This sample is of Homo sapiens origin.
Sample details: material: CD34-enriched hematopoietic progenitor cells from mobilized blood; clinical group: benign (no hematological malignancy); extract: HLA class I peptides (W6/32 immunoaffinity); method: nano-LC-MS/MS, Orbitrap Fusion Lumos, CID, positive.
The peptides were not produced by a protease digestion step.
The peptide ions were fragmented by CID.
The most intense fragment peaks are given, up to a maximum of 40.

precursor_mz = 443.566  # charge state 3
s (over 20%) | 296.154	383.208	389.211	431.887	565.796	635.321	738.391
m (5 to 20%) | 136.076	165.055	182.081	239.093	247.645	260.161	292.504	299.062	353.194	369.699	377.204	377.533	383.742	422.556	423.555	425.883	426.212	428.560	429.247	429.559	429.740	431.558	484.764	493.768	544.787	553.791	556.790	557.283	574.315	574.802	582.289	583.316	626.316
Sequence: RRYDRKQSGY
Reliability: strong
Chemical formula: C56H89N21O17 | Explained intensity: 25% | Observed mass: 1327.676 Da | Stretches of unproven order: R1-D4, K6-G9
What each peak is: {"136.076": "imm(Y)", "182.081": "y1", "296.154": "b4^2", "369.699": "y6^2", "429.247": "b6-H2O^2", "429.740": "b6-NH3^2", "493.768": "b7-NH3^2", "565.796": "b9-NH3^2", "582.289": "y5", "738.391": "y6"}